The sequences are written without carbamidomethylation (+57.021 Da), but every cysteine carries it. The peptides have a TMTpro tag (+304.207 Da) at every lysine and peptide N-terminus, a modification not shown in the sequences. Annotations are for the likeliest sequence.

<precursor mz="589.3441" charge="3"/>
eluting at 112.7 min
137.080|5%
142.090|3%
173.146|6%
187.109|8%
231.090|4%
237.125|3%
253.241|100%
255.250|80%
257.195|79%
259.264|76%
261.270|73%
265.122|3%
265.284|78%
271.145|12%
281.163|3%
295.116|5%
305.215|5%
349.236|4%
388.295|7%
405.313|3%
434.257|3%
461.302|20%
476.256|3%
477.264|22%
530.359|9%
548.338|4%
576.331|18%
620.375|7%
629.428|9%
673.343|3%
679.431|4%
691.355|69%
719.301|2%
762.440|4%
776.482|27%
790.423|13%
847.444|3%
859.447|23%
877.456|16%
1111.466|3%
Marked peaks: 679.43 [y3], 776.48 [y4], 477.26 [b2], 576.33 [b3], 691.36 [b4], 790.42 [b5], 877.46 [b6], 673.34 [b4-H2O], 859.45 [b6-H2O], 548.34 [a3], 629.43 [int PKV], 305.22 [intact tag]
Top hit: GDVDVSLPKVE (almost certain)
Molecular formula: C66[13C]14H134N14[15N]4O25
Calculated mass: 1765.0119 Da
Cleavages seen: 7 of 10
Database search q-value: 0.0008

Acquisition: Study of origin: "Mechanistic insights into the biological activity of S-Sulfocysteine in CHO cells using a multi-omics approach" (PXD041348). Species of origin: Cricetulus griseus. The sample: run type: fraction series; strain: CHO-K1 GS; material: cells; extract: tryptic peptides, high pH reversed-phase fraction; fraction: fraction 2. The protease here was trypsin. The experiment used timsTOF Pro as its mass spectrometer.